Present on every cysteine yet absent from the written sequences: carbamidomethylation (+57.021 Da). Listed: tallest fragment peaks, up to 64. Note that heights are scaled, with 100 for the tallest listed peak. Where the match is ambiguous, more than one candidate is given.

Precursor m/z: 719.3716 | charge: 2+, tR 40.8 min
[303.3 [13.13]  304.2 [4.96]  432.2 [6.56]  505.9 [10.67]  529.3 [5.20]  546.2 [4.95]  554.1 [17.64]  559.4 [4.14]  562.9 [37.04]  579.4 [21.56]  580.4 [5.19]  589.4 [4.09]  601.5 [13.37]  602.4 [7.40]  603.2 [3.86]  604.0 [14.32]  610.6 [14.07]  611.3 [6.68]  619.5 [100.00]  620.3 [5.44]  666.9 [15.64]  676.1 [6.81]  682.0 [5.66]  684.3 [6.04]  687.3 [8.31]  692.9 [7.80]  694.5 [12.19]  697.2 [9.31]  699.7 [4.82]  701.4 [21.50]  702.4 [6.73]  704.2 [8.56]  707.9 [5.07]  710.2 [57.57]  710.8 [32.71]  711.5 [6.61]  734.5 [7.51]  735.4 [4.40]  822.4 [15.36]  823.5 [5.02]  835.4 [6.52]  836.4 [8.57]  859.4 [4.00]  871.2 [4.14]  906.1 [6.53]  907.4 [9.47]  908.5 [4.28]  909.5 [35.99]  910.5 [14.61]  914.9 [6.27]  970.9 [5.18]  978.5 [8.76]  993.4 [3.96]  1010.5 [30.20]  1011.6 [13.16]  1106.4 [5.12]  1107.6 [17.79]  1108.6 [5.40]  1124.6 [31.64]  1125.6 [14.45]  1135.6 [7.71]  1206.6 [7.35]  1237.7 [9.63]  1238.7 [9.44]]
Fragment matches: y2+ (303.3); y3+ (432.2); y4+ (579.4); y5+ (694.5); y6+ (822.4); y7+ (909.5); y8+ (1010.5); y8++ (505.9); y9+ (1124.6); y9++ (562.9); y10+ (1237.7); y10++ (619.5); y11++ (676.1); b5+ (529.3); b8+ (859.4); b10+ (1135.6); y8-NH3+ (993.4); y10-H2O++ (610.6); y11-H2O++ (666.9); a9+ (978.5); a10+ or y9-NH3+ (1107.6); prec-H2O++ (710.2); y4+ isotope (580.4); y6+ isotope (823.5); y7+ isotope (910.5); y8+ isotope (1011.6); y9+ isotope (1125.6); y10+ isotope (1238.7)
Top hit: SIINTSQDFEKR
Certainty: almost certain
Modifications: none | Formula: C61H100N18O22 | Calculated mass: 1436.7260 Da | Precursor error: +1.9 ppm | Explained intensity: 64% | Bonds covered: 10 of 11 | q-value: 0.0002 | From protein: Primosomal protein DnaI (dnaI, A0A0H3K8Y4) | Protein positions: 6-17 | Taxon: Staphylococcus aureus | Order not fixed by the main ion series: K11-R12

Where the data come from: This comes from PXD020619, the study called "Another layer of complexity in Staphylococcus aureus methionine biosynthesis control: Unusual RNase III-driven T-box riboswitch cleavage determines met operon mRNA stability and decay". This one is from Staphylococcus aureus subsp. aureus str. Newman. Glass-bead lysis, TCEP reduction, iodoacetamide alkylation, tryptic in-solution digest, C18 ZipTip desalting; nanoLC (20 cm C18, 180 min acetonitrile gradient) on Orbitrap Elite/Velos Pro, full scan at 60,000 resolution, top-20 CID MS/MS in ion trap. Conditions of this sample: strain: Newman; material: cells; medium: chemically defined medium without methionine; treatment: methionine addition after methionine deprivation; dose: 10 mM methionine; time: 240 min after methionine addition; method: Orbitrap Elite, label-free. The peptides result from digestion with trypsin. Tandem mass spectra were obtained by CID. Fragment m/z values are accurate only to about 0.5.